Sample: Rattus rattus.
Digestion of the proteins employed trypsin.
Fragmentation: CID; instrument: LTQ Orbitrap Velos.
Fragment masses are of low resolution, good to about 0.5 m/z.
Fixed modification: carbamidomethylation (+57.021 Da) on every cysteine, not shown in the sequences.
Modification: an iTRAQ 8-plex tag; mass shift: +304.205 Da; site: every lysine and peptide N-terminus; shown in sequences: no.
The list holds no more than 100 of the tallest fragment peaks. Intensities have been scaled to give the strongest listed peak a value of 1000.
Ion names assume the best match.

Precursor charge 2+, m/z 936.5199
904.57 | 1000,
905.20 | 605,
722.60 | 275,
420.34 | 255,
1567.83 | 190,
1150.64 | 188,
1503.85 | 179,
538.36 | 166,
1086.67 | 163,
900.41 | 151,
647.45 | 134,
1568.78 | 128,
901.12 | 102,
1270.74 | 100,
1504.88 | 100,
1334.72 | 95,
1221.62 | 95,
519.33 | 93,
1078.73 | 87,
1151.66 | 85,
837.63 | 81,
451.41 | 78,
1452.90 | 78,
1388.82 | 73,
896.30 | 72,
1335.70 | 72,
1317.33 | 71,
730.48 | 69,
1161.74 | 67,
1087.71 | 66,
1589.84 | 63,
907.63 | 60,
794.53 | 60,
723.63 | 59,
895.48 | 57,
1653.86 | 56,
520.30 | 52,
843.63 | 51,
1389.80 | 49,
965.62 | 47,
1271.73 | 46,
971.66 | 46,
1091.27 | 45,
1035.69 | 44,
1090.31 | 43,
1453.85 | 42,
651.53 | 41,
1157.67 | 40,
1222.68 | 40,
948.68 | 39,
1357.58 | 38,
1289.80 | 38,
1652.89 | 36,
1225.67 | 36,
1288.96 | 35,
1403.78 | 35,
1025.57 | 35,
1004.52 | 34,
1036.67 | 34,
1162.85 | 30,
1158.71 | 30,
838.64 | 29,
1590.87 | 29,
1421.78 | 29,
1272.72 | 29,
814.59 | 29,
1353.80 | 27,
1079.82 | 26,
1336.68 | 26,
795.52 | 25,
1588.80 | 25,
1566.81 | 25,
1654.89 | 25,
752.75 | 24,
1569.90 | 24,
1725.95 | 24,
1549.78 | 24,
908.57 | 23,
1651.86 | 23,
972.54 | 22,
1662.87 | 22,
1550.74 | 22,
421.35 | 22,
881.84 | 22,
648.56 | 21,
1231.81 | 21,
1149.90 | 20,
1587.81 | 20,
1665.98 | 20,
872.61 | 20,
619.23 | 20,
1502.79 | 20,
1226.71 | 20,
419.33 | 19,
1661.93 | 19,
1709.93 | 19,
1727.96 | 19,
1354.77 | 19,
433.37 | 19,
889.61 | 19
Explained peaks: 451.41 [y(1)], 538.36 [y(2)], 651.53 [y(3)], 722.60 [y(4)], 837.63 [y(5)], 965.62 [y(6)], 1078.73 [y(7)], 1225.67 [y(8)], 1353.80 [y(9)], 1452.90 [y(10)], 420.34 [b(1)], 519.33 [b(2)], 647.45 [b(3)], 794.53 [b(4)], 907.63 [b(5)], 1035.69 [b(6)], 1150.64 [b(7)], 1221.62 [b(8)], 1334.72 [b(9)], 1421.78 [b(10)], 433.37 [y(1)-H2O], 948.68 [y(6)-NH3], 889.61 [b(5)-H2O], 1403.78 [b(10)-H2O], 421.35 [b(1) 13C], 648.56 [b(3) 13C], 723.63 [y(4) 13C], 795.52 [b(4) 13C], 838.64 [y(5) 13C], 908.57 [b(5) 13C], 1036.67 [b(6) 13C], 1079.82 [y(7) 13C], 1151.66 [b(7) 13C], 1222.68 [b(8) 13C], 1226.71 [y(8) 13C], 1335.70 [b(9) 13C], 1354.77 [y(9) 13C], 1453.85 [y(10) 13C]
Peptide: DVQM(+15.99)LQDAISK (confidence 0.99)
Modified residues: oxidation on M4
Elemental formula: C66[13C]14H138N20[15N]2O26S
Theoretical neutral mass: 1871.0284 Da
Mass error: -1.7 ppm
Share of listed intensity explained: 36%
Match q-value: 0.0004
From protein: Hsp90 co-chaperone Cdc37 (Cdc37, Q63692)
Position in protein: 314-324
Residues the ladder does not order: none